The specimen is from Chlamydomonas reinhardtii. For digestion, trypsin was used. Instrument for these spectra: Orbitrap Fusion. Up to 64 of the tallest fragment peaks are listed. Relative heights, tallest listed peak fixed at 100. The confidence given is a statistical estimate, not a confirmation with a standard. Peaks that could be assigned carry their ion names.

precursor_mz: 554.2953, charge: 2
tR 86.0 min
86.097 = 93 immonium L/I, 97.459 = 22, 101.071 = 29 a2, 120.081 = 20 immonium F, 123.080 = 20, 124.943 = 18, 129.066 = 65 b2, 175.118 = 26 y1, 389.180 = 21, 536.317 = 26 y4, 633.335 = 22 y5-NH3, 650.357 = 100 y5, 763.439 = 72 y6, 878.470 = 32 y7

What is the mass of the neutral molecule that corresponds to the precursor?
A neutral mass of 1106.576 Da follows from (m/z − 1.00728) × 2.

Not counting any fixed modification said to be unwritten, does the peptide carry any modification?
No, there is none to report.

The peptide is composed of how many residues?
Number of residues: 10.

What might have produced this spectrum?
{"GATDINTFLR": "99%"}

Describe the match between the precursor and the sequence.
Calculation gives m/z 554.2933, hence an error of +3.6 ppm.

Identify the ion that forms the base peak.
The peak at m/z 650.357 is y5: the last 5 residues (NTFLR), charge 1+.

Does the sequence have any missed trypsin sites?
The peptide contains none.

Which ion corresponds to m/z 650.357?
That's y5 at m/z 650.357, in other words the last 5 residues (NTFLR), charge 1+.